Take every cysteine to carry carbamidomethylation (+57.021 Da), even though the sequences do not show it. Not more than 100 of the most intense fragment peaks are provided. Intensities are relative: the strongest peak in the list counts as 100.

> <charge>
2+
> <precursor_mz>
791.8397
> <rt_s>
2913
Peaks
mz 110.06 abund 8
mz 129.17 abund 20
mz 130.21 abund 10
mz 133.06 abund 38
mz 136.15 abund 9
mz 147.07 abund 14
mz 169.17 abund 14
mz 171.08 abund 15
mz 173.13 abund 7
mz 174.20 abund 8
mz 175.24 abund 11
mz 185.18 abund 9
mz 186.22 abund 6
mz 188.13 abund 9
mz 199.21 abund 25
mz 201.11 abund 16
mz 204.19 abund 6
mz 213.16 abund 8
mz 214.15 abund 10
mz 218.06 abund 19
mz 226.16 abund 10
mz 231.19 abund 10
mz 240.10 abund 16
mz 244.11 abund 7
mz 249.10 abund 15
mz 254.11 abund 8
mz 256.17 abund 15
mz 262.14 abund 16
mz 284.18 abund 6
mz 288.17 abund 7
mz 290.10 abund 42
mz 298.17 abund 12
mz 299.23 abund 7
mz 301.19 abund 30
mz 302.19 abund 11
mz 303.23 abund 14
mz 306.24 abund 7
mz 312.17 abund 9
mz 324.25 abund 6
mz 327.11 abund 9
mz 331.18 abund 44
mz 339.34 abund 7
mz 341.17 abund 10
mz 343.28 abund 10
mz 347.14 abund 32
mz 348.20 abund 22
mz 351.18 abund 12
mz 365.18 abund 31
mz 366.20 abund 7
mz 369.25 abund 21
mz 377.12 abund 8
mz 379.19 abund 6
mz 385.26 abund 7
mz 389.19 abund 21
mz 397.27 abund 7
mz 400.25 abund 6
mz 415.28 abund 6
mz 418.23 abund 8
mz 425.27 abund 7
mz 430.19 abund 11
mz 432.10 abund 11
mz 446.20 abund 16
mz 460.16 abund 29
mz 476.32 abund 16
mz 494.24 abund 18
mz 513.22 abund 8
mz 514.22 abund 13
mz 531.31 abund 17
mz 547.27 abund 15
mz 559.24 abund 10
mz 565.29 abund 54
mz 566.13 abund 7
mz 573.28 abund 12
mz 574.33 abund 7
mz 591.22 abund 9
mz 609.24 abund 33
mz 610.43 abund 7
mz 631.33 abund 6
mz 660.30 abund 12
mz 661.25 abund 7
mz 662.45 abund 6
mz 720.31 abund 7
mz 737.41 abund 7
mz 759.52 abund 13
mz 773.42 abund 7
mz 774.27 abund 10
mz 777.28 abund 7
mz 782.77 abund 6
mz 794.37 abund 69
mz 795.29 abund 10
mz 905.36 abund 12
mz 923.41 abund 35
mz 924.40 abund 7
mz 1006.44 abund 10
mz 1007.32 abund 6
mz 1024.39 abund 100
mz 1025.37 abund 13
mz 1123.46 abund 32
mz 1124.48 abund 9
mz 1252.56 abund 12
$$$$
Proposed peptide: LGCEVTEGQDEW(diox)K
Confidence in the match: 90%
Elemental formula: C65H99N17O27S | Monoisotopic mass: 1581.6617 Da | Precursor mass error: +2.0 ppm | Matched intensity: 44% | Precursor neutral mass: 1581.665 Da | Order taken from the database: L1-G2
Fragment annotation:
ion	m/z
y1	147.07
y2	365.18
y3	494.24
y4	609.24
y5	737.41
y6	794.37
y7	923.41
y8	1024.39
y9	1123.46
y10	1252.56
b2	171.08
b3	331.18
b4	460.16
b5	559.24
b6	660.30
y1-H2O	129.17
y2-H2O	347.14
y4-H2O	591.22
y5-NH3	720.31
y6-NH3	777.28
y7-H2O	905.36
y8-H2O	1006.44
a3	303.23
a4	432.10
a5	531.31
y2 iso1	366.20
y4 iso1	610.43
y6 iso1	795.29
y7 iso1	924.40
y8 iso1	1025.37
y9 iso1	1124.48

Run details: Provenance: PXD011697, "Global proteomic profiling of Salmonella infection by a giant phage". Sample species: Salmonella phage SPN3US. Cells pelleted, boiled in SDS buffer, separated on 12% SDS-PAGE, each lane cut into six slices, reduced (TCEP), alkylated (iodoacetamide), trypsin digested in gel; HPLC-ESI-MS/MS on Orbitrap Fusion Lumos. Recorded for this sample: material: cells; medium: M9CA medium with glucose. The digest was prepared with trypsin. The instrument used was Orbitrap Fusion Lumos. Fragment m/z values are accurate only to about 0.5.